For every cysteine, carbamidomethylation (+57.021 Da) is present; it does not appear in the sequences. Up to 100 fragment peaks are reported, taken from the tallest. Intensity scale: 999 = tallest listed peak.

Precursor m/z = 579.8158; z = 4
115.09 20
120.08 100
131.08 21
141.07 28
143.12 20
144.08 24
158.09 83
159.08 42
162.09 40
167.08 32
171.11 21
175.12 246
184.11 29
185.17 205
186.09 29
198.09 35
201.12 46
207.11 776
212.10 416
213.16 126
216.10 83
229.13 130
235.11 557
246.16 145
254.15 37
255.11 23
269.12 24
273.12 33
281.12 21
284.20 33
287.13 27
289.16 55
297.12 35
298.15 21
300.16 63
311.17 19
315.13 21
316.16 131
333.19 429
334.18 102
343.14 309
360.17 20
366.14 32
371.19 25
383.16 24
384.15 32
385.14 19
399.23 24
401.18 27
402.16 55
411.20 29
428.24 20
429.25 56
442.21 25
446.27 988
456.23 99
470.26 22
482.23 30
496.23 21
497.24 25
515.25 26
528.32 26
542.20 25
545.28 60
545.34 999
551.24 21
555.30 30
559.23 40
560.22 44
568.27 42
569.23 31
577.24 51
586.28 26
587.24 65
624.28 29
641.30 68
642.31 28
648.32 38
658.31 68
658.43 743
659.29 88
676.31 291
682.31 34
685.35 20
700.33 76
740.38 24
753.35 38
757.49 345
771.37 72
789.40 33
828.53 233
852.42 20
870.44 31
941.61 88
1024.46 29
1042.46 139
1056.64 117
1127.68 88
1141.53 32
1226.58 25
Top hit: SFVPNMIGGASQADLAVLVISAR - 99%
Modified residues: none; Formula: C102H170N28O31S; Calculated mass: 2315.2308 Da; Share of listed intensity explained: 83%; Backbone bonds with an ion: 16 of 22; Observed mass: 2315.234 Da
Fragment assignments: 120.08: immonium F | 131.08: internal AS-CO | 141.07: internal AS-H2O | 143.12: internal IG-CO | 158.09: y1-NH3 | 159.08: internal AS | 171.11: internal IG | 175.12: y1 | 184.11: internal PN-CO | 185.17: internal VL-CO | 186.09: internal GGA | 198.09: internal SQ-H2O | 201.12: internal IS | 207.11: a2 | 212.10: internal PN | 213.16: internal VL | 216.10: internal SQ | 229.13: y2-NH3 | 235.11: b2 | 246.16: y2 | 269.12: internal ASQ-H2O | 273.12: internal GGAS | 284.20: internal LAV | 287.13: internal ASQ | 300.16: internal ADL | 311.17: internal VPN | 315.13: internal QAD | 316.16: b3-H2O | 333.19: y3 | 334.18: b3 | 343.14: internal PNM | 371.19: internal ADLA | 399.23: internal DLAV | 402.16: internal SQAD | 429.25: y4-NH3 | 442.21: internal VPNM | 446.27: y4 | 456.23: internal PNMI | 545.28: b5 | 545.34: y5 | 648.32: a6 | 658.31: b6-H2O | 658.43: y6 | 676.31: b6 | 757.49: y7 | 789.40: b7 | 828.53: y8 | 941.61: y9 | 1056.64: y10 | 1127.68: y11

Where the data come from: The sample under study is from Homo sapiens. Cleavage enzyme: trypsin. MS2 fragmentation method: HCD.